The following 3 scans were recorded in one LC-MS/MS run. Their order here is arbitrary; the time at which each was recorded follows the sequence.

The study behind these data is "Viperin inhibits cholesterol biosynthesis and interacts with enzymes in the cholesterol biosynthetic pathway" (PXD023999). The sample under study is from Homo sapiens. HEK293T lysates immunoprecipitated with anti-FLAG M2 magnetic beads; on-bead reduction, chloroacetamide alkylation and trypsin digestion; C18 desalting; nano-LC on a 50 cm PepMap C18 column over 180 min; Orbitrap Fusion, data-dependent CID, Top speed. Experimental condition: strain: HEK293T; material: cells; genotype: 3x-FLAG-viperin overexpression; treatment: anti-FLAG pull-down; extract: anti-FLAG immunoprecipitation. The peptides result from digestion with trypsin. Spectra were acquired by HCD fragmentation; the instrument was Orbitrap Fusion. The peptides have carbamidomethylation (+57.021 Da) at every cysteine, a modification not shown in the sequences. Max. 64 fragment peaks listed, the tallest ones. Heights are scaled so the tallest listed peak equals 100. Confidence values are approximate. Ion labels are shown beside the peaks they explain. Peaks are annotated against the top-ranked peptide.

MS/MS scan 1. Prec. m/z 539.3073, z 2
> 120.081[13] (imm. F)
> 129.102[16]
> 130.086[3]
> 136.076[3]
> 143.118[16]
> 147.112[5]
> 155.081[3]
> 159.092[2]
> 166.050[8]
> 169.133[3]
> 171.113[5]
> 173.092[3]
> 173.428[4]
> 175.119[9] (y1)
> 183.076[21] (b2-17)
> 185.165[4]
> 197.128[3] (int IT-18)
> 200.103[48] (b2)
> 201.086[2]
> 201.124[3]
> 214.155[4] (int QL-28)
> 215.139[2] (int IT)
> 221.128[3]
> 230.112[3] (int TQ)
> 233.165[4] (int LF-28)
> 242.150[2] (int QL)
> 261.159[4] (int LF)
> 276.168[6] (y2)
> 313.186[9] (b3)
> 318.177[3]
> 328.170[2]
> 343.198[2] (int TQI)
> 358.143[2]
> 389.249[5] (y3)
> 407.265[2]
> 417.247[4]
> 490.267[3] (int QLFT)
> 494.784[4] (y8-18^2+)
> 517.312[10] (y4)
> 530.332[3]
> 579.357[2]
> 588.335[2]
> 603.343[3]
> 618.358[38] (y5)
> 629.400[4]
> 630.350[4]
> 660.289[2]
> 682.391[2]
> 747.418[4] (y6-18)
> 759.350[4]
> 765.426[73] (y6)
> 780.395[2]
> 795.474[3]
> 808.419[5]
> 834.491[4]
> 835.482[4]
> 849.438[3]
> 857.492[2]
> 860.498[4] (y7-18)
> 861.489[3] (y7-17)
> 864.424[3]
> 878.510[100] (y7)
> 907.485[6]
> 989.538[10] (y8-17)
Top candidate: AQLFTQITR
Assignment confidence: 99%
Elution time: 81.0 minutes

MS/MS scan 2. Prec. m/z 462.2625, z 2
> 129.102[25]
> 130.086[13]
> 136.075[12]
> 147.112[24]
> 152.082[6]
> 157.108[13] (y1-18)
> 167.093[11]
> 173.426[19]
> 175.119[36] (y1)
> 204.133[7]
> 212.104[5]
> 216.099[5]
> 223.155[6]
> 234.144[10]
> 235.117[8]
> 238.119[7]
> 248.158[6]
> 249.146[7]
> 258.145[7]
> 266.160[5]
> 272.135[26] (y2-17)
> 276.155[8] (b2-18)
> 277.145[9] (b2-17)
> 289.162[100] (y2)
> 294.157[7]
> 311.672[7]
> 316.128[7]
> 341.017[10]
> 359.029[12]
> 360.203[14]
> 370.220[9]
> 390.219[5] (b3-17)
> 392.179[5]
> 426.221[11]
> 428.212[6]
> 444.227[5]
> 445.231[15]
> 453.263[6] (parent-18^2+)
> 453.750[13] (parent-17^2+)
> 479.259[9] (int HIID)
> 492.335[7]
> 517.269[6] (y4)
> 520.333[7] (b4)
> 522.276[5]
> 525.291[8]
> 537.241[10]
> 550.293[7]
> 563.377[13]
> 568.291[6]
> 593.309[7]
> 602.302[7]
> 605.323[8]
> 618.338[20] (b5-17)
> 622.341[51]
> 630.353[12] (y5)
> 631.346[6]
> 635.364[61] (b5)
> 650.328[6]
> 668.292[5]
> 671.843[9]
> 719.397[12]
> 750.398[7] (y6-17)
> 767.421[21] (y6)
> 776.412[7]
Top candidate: RHIIDNR
Assignment confidence: 99%
Elution time: 30.4 minutes

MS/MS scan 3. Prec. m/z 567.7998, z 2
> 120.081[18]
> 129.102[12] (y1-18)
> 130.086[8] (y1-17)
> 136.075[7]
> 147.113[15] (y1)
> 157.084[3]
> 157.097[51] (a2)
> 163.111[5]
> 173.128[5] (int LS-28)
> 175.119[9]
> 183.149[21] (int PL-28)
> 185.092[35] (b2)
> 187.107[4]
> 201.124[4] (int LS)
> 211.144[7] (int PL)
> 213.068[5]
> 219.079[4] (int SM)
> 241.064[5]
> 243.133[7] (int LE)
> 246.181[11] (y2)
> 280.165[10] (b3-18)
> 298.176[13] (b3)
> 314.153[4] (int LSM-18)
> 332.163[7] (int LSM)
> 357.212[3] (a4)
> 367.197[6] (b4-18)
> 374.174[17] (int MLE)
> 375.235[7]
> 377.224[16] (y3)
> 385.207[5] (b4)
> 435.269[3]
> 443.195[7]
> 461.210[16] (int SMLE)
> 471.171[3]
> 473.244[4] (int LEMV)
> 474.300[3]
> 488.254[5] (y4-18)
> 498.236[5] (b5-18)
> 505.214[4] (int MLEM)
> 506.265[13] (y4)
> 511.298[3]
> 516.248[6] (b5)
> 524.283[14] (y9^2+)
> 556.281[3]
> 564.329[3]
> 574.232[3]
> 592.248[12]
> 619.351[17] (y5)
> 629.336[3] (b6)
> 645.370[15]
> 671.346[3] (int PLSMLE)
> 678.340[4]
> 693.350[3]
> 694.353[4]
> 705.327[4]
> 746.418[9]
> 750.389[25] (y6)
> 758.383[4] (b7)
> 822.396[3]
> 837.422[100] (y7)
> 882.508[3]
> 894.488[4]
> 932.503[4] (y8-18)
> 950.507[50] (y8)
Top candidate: SPLSMLEMVK
Assignment confidence: 99%
Elution time: 120.4 minutes